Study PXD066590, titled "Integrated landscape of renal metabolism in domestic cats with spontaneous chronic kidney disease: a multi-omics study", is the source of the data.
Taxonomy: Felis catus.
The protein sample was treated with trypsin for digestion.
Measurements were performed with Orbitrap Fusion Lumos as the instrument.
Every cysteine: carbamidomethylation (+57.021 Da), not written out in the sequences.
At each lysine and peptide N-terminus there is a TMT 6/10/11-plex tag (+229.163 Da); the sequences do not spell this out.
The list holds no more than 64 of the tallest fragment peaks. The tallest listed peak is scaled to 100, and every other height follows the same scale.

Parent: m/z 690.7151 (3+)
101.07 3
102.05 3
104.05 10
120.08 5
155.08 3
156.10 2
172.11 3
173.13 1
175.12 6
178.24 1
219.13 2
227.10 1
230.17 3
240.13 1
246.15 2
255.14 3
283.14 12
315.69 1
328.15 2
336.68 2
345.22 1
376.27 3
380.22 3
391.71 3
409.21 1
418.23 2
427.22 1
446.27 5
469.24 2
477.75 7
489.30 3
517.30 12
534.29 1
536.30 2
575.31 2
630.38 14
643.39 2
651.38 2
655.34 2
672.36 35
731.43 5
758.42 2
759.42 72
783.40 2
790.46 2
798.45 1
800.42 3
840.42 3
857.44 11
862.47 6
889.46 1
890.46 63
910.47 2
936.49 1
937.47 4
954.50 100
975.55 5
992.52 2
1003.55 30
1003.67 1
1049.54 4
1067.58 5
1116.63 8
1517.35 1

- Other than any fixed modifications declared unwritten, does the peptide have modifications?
  No, nothing to report.

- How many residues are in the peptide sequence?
  The peptide has 17 residues.

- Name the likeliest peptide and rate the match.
  MGVLEMLLPGQPETVAR
Estimated confidence: very strong

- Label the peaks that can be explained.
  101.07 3 imm Q
102.05 3 imm E
104.05 10 imm M
120.08 5 n/a
155.08 3 internal PG
156.10 2 n/a
172.11 3 n/a
173.13 1 n/a
175.12 6 y1
178.24 1 n/a
219.13 2 n/a
227.10 1 internal PE
230.17 3 intact tag
240.13 1 n/a
246.15 2 y2
255.14 3 n/a
283.14 12 internal PGQ
315.69 1 n/a
328.15 2 internal PET
336.68 2 y6^2
345.22 1 y3
376.27 3 n/a
380.22 3 n/a
391.71 3 y7-H2O^2
409.21 1 n/a
418.23 2 b2
427.22 1 internal PETV
446.27 5 y4
469.24 2 y9-NH3^2
477.75 7 y9^2
489.30 3 a3
517.30 12 b3
534.29 1 y10^2
536.30 2 n/a
575.31 2 y5
630.38 14 b4
643.39 2 n/a
651.38 2 n/a
655.34 2 y6-NH3
672.36 35 y6
731.43 5 a5
758.42 2 n/a
759.42 72 b5
783.40 2 y7-NH3
790.46 2 n/a
798.45 1 n/a
800.42 3 y7
840.42 3 y8-NH3
857.44 11 y8
862.47 6 a6
889.46 1 n/a
890.46 63 b6
910.47 2 n/a
936.49 1 y9-H2O
937.47 4 y9-NH3
954.50 100 y9
975.55 5 a7
992.52 2 n/a
1003.55 30 b7
1003.67 1 n/a
1049.54 4 n/a
1067.58 5 y10
1116.63 8 b8
1517.35 1 n/a

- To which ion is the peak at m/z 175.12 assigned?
  m/z 175.12 is due to y1, that is, the last residue (R), charge 1+.